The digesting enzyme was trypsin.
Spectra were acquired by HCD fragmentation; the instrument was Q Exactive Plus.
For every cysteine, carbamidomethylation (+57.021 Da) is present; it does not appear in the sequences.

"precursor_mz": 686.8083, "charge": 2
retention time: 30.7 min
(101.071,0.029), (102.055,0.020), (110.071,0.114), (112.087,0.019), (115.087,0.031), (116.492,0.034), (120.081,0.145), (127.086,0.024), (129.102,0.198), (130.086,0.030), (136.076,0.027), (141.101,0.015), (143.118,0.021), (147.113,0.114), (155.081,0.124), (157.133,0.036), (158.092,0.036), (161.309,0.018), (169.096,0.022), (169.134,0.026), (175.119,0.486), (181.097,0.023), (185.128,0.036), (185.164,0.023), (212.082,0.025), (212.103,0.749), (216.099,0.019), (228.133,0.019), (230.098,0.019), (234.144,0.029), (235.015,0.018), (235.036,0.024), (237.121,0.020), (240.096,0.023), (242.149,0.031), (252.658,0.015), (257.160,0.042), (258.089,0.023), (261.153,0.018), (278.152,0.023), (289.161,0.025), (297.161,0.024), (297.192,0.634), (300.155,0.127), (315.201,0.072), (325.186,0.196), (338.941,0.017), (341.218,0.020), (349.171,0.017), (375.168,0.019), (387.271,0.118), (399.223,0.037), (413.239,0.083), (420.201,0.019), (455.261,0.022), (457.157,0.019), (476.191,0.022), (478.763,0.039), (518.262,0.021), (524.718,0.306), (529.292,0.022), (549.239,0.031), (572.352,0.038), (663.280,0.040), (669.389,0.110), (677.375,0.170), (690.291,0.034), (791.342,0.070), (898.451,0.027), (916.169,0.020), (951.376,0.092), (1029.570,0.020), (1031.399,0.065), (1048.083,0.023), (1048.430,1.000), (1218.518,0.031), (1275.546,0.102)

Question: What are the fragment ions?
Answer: y(8) (1048.430) | b(3) (212.103) | a(4) (297.192) | y(1) (175.119) | y(8)^2 (524.718) | b(4) (325.186) | b(2) (155.081) | y(11) (1275.546) | y(7) (951.376) | y(6) (791.342) | y(8)-NH3 (1031.399) | y(5) (663.280) | y(1)-NH3 (158.092) | y(10) (1218.518) | y(4) (549.239) | Imm-Q (101.071) | y(2) (289.161) | a(2) (127.086) | int. PC (258.089) | y(7)^2 (476.191) | Imm-E (102.055) | y(3) (420.201) | int. GGL (228.133) | Imm-R-NH3 (112.087)

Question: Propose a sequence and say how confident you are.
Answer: PGGLPCQNEMNR (prob. 0.99)